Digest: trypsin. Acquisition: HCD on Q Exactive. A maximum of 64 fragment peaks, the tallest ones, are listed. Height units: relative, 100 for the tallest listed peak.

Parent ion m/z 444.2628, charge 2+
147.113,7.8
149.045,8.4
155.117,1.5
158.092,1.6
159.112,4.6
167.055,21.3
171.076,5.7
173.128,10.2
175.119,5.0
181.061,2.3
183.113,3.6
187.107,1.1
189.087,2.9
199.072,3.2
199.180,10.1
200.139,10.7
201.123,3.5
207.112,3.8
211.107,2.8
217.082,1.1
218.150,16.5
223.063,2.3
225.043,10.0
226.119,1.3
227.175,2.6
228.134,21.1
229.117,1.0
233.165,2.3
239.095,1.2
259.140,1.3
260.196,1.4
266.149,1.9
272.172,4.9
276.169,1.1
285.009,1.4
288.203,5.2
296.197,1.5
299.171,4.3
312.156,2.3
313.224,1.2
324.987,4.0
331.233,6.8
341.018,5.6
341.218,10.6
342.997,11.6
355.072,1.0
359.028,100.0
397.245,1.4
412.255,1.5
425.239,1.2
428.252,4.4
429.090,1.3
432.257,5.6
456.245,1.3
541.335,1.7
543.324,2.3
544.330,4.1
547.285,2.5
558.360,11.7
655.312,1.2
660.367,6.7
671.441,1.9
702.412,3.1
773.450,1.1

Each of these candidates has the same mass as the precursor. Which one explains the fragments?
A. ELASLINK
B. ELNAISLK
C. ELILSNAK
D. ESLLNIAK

ESLLNIAK, choice D.

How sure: 0.98
Ion assignments: 218.150 -> y2, 558.360 -> y5, 200.139 -> y2-18, 147.113 -> y1, 331.233 -> y3, 428.252 -> y4-17, 201.123 -> y2-17, 199.072 -> b2-18, 189.087 -> a2, 312.156 -> b3-18, 671.441 -> y6, 541.335 -> y5-17, 425.239 -> b4-18, 313.224 -> y3-18, 217.082 -> b2